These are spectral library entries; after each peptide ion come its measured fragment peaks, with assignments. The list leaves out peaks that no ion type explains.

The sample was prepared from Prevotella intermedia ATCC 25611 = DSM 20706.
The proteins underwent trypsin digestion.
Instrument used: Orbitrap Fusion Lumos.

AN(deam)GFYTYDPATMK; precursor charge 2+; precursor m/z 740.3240
120.081  34 "immonium F", 129.102  33 "y1-H2O", 130.086  11 "y1-NH3", 136.076  44 "immonium Y"
147.113  26 "y1", 244.094  6 "b3", 278.154  8 "y2", 320.125  13 "internal-N(deam)GF"
362.134  9 "internal-TYD-H2O", 363.167  33 "a4", 379.201  13 "y3", 380.146  100 "internal-TYD"
391.162  10 "b4", 529.280  9 "y5-H2O", 547.292  88 "y5", 662.321  13 "y6"
825.383  30 "y7", 926.430  46 "y8", 933.363  6 "b8", 1089.495  42 "y9"
1236.563  9 "y10", 1293.586  6 "y11"
How sure: high

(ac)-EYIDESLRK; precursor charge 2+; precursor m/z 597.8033
86.096  29 "immonium L/I", 102.055  4 "immonium E", 129.102  13 "y1-H2O", 130.086  4 "y1-NH3"
136.076  14 "immonium Y", 144.066  10 "a1", 147.113  8 "y1", 307.129  62 "a2"
317.113  17 "b2-H2O", 335.124  38 "b2", 374.204  5 "y6++", 416.298  4 "y3"
430.745  4 "y7++", 503.330  18 "y4", 512.277  7 "y8++", 588.799  18 "precursor-H2O++"
614.361  4 "y5-H2O", 632.373  33 "y5", 729.390  5 "y6-H2O", 730.377  4 "y6-NH3"
747.400  100 "y6", 860.483  77 "y7", 1023.545  7 "y8"
How sure: fairly high